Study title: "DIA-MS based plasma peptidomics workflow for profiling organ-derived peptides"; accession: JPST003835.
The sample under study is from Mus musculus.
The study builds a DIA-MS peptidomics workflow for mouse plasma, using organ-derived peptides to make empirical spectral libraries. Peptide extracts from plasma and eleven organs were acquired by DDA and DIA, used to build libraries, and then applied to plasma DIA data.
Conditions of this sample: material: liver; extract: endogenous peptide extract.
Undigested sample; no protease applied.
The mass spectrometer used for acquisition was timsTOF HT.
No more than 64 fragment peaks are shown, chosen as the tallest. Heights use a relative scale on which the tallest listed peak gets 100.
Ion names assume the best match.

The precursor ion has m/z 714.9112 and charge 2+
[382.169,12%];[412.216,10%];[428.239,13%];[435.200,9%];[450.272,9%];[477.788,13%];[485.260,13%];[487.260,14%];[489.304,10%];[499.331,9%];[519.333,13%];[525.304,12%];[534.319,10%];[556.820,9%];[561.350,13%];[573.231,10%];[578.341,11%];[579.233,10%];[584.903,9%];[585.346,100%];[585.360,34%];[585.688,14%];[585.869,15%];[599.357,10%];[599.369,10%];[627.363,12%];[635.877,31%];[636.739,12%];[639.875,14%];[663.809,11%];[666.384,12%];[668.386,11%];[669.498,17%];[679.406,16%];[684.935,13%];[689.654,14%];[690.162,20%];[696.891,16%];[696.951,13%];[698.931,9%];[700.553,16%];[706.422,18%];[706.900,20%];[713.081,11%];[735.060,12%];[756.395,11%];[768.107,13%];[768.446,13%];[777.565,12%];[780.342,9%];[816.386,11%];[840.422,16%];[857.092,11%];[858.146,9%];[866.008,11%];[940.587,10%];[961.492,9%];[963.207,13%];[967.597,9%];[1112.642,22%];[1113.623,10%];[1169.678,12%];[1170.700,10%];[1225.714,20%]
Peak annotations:
1169.68 → y12
585.35 → y12^2
635.88 → y13^2
1112.64 → b12
556.82 → b12^2
1225.71 → b13
940.59 → y9-H2O
627.36 → y13-NH3^2
639.88 → b14-H2O^2
Sequence: GTTPGGSITKVLIAN
How sure: 0.90
PTMs: none
Monoisotopic mass: 1427.7984 Da
Bonds covered: 4 of 14
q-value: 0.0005
Protein match: Methylcrotonoyl-CoA carboxylase subunit alpha, mitochondrial (Mccc1, Q99MR8)
Measured neutral mass: 1427.808 Da